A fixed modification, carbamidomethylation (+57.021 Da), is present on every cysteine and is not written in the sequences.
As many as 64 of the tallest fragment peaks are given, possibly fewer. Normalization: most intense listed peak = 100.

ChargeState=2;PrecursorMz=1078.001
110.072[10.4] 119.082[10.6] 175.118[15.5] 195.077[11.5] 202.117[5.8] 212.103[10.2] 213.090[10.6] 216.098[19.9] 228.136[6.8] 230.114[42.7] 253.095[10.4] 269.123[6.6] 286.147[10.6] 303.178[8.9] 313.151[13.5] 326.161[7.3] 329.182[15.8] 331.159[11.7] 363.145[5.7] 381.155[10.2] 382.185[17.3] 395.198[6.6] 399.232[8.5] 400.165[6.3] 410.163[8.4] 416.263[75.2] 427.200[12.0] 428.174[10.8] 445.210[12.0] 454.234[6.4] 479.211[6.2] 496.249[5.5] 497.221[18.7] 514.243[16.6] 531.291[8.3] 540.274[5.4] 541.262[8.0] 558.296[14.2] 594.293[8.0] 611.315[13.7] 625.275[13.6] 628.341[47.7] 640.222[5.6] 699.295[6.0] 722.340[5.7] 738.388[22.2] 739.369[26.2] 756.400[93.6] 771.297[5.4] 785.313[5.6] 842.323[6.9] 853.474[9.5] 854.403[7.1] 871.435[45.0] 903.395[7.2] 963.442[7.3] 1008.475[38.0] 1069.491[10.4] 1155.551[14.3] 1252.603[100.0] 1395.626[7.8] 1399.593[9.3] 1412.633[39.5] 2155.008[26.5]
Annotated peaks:
y_1 +R	175.12
y_2 +Q	303.18
y_3 +L	416.26
y_4 +D	531.29
y_5 +P	628.34
y_6 +Q	756.40
y_7 +D	871.44
y_8 +H	1008.48
y_9 +F	1155.55
y_10 +P	1252.60
y_11 +C	1412.63
y_16++	963.44
b_2 +TQ	230.11
b_3 +T	331.16
b_4 +N	445.21
b_5 +L	558.30
b_8 +ANC	903.40
b_12	1399.59
y_2-NH3	286.15
y_3-NH3	399.23
y_6-H2O	738.39
y_6-NH3	739.37
y_7-NH3	854.40
y_11-NH3	1395.63
b_2-H2O	212.10
b_2-NH3	213.09
b_3-H2O	313.15
b_4-H2O	427.20
b_4-NH3	428.17
b_5-H2O	540.27
b_5-NH3	541.26
b_6-H2O	611.32
a_2	202.12
precursor-NH3++	1069.49
precursor	2155.01
internal TN	216.10
internal NL	228.14
internal HD	253.10
internal TNL	329.18
internal PFH	382.19
internal PFHDQ	625.28
immonium H	110.07
Rank 1: TQTNLANCPFHDQPDLQR
Assignment confidence: 99%
Mods: only the fixed ones
Elemental formula: C90H139N29O31S
Monoisotopic mass: 2153.9913 Da
Protein's organism: Oryctolagus cuniculus
Precursor neutral mass: 2153.987 Da
Residues whose order the peaks leave open: T1-Q2, A6-N7

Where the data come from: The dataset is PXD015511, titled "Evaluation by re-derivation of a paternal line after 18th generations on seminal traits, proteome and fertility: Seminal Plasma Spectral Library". The material is from Oryctolagus cuniculus. Experimental condition: strain: paternal line R; material: seminal plasma; extract: 1D SDS-PAGE gel slices, in-gel trypsin digest. Enzyme: trypsin. The mass spectrometer used for acquisition was TripleTOF 5600.